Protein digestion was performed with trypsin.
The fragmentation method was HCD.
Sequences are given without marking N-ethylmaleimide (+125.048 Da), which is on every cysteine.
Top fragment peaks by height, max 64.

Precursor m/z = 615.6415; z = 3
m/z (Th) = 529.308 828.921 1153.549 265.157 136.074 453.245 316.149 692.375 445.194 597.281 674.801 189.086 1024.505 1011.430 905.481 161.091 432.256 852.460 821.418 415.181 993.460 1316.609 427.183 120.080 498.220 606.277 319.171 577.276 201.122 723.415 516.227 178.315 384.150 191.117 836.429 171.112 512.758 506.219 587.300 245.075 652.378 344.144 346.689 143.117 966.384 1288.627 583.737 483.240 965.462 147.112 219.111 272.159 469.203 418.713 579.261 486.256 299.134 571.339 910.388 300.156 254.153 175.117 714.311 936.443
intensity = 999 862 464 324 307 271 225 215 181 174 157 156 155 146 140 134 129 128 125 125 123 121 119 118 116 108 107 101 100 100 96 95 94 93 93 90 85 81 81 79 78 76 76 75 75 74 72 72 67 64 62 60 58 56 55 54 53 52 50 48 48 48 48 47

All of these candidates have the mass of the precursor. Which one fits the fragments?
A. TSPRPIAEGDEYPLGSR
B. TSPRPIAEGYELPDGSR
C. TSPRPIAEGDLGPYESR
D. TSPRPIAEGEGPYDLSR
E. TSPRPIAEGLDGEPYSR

Answer: A (TSPRPIAEGDEYPLGSR).

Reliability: 99%
Ions assigned: imm(Y) 136.074, LG-CO internal 143.117, a2 161.091, LG internal 171.112, y1 175.117, b2 189.086, DE internal 245.075, y5++ 265.157, y3 319.171, y6++ 346.689, y4 432.256, b10++ 512.758, y5 529.308, b11++ 577.276, y11++ 597.281, b6 652.378, y6 692.375, b7 723.415, y7 821.418, y15++ 828.921, b8 852.460, y8 936.443, y9 993.460, b10 1024.505, b11 1153.549, y12-H2O 1288.627, b12 1316.609